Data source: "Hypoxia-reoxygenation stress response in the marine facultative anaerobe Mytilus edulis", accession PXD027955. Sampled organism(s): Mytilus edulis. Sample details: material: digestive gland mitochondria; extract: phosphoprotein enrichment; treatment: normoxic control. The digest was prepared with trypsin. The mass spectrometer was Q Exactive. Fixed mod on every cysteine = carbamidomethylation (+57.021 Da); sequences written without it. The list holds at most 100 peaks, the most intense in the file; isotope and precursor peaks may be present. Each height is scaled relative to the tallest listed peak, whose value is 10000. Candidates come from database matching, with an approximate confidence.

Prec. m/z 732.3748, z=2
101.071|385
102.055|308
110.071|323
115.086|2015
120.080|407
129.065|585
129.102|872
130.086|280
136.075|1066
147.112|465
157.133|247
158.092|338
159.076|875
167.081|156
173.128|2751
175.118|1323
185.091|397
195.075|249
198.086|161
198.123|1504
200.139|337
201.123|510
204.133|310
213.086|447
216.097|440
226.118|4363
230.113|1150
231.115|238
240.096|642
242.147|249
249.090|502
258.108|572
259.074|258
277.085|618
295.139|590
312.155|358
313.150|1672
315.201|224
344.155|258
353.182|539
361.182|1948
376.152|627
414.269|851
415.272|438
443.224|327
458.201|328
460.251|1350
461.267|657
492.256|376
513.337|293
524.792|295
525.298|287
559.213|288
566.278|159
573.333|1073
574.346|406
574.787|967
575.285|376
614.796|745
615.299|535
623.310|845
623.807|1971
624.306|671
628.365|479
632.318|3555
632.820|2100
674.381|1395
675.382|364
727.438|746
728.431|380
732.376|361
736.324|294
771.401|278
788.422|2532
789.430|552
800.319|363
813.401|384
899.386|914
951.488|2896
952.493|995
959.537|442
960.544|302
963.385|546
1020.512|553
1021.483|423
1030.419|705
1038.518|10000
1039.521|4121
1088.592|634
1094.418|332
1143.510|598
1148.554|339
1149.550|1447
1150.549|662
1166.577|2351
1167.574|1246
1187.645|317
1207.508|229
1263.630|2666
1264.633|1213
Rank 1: SLPQSYNTLVGER
Estimated probability: 0.99
Other candidates: n/a
Formula: C63H102N18O22
Calculated mass: 1462.7416 Da
Intensity explained: 70%
Matched peaks: 101.071 [immonium Q], 102.055 [immonium E], 136.075 [immonium Y], 158.092 [y1-17], 173.128 [a2], 175.118 [y1], 198.086 [int. QS-18], 198.123 [int. PQ-28], 201.123 [b2], 216.097 [int. QS], 226.118 [int. PQ], 295.139 [int. PQS-18], 313.150 [int. PQS], 344.155 [y3-17], 361.182 [y3], 443.224 [y4-17], 460.251 [y4], 573.333 [y5], 574.787 [y10-18^2], 575.285 [y10-18^2 iso1], 623.310 [y11-18^2], 623.807 [y11-17^2], 624.306 [y11-17^2 iso1], 632.318 [y11^2], 632.820 [y11^2 iso1], 674.381 [y6], 675.382 [y6 iso1], 732.376 [parent^2], 771.401 [y7-17], 788.422 [y7], 789.430 [y7 iso1], 951.488 [y8], 952.493 [y8 iso1], 1020.512 [y9-18], 1021.483 [y9-17], 1038.518 [y9], 1039.521 [y9 iso1], 1149.550 [y10-17], 1150.549 [y10-17 iso1], 1166.577 [y10], 1167.574 [y10 iso1], 1263.630 [y11], 1264.633 [y11 iso1]